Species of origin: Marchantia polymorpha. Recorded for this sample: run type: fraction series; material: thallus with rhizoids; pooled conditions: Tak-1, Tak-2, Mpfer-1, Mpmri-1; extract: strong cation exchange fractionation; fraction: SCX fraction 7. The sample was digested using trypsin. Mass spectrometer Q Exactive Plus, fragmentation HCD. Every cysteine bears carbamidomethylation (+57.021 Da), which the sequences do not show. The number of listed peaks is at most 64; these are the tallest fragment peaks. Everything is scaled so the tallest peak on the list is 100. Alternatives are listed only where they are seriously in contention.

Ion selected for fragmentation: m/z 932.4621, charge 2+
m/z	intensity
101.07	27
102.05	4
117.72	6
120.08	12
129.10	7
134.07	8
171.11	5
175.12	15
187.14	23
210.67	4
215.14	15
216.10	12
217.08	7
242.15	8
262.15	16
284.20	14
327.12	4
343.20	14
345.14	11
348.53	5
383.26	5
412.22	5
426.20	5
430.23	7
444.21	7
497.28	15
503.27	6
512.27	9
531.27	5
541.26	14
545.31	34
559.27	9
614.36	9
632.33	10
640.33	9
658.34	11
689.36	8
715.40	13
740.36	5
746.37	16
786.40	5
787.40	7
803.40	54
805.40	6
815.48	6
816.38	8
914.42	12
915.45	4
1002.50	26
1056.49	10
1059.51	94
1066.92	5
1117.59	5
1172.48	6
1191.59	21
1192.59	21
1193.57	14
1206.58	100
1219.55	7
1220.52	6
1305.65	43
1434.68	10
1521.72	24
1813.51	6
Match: TLQSEVFGAQGGGSPSVSR
Posterior probability: 99%
Calculated monoisotopic mass: 1862.9123 Da
Mass error: -1.4 ppm
Bond coverage: 14 of 18
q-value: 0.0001
Ions assigned: 101.07 (imm. Q), 102.05 (imm. E), 120.08 (imm. F), 175.12 (y1+), 187.14 (a2+), 215.14 (b2+), 216.10 (int(QS)), 217.08 (int(SE)), 242.15 (int(LQ)), 262.15 (y2+), 343.20 (b3+), 345.14 (int(QSE)), 412.22 (b4-H2O+), 430.23 (b4+), 444.21 (int(QSEV)), 531.27 (a5+), 541.26 (b5-H2O+), 545.31 (y5+), 559.27 (b5+), 632.33 (y6+), 640.33 (b6-H2O+), 658.34 (b6+), 689.36 (y7+), 746.37 (y8+), 787.40 (b7-H2O+), 803.40 (y9+), 805.40 (b7+), 816.38 (y17-H2O++), 914.42 (y10-NH3+), 915.45 (b9-H2O+), 1002.50 (y11+), 1059.51 (y12+), 1206.58 (y13+), 1305.65 (y14+), 1434.68 (y15+), 1521.72 (y16+)